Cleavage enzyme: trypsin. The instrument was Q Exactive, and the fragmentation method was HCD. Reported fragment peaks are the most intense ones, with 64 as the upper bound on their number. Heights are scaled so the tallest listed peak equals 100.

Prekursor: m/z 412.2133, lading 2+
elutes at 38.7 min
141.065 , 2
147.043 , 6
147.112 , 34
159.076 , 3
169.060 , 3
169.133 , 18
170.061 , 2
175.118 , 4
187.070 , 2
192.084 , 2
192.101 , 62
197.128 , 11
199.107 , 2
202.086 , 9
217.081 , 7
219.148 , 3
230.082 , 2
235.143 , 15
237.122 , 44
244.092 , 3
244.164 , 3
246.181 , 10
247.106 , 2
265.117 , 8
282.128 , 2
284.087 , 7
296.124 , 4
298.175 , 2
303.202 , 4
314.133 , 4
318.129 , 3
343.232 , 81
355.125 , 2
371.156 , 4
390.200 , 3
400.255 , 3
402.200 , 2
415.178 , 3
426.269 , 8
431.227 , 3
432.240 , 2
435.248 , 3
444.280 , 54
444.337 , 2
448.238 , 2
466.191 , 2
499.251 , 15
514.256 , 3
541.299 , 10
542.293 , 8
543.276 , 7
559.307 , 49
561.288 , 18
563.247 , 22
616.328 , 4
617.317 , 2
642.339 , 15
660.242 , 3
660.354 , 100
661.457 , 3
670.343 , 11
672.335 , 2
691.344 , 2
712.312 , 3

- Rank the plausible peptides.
  YTDTPVK (99%)

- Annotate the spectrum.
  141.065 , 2 [?]
147.043 , 6 [?]
147.112 , 34 [y1]
159.076 , 3 [?]
169.060 , 3 [?]
169.133 , 18 [PV-CO internal]
170.061 , 2 [?]
175.118 , 4 [?]
187.070 , 2 [?]
192.084 , 2 [?]
192.101 , 62 [?]
197.128 , 11 [PV internal]
199.107 , 2 [TP internal]
202.086 , 9 [?]
217.081 , 7 [TD internal]
219.148 , 3 [?]
230.082 , 2 [?]
235.143 , 15 [?]
237.122 , 44 [a2]
244.092 , 3 [?]
244.164 , 3 [?]
246.181 , 10 [y2]
247.106 , 2 [b2-H2O]
265.117 , 8 [b2]
282.128 , 2 [?]
284.087 , 7 [?]
296.124 , 4 [DTP-H2O internal]
298.175 , 2 [TPV internal]
303.202 , 4 [?]
314.133 , 4 [DTP internal]
318.129 , 3 [TDT internal]
343.232 , 81 [y3]
355.125 , 2 [?]
371.156 , 4 [?]
390.200 , 3 [?]
400.255 , 3 [?]
402.200 , 2 [?]
415.178 , 3 [TDTP internal]
426.269 , 8 [y4-H2O]
431.227 , 3 [?]
432.240 , 2 [?]
435.248 , 3 [?]
444.280 , 54 [y4]
444.337 , 2 [?]
448.238 , 2 [?]
466.191 , 2 [?]
499.251 , 15 [?]
514.256 , 3 [?]
541.299 , 10 [y5-H2O]
542.293 , 8 [?]
543.276 , 7 [?]
559.307 , 49 [y5]
561.288 , 18 [?]
563.247 , 22 [?]
616.328 , 4 [?]
617.317 , 2 [?]
642.339 , 15 [y6-H2O]
660.242 , 3 [?]
660.354 , 100 [y6]
661.457 , 3 [?]
670.343 , 11 [?]
672.335 , 2 [?]
691.344 , 2 [?]
712.312 , 3 [?]

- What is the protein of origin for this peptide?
  Acetyl-CoA acetyltransferase (MMINT_15350, R9T7B6, Methanomassiliicoccus intestinalis), residues 231 to 237.

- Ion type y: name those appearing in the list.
  y1, y2, y3, y4, y5 and y6.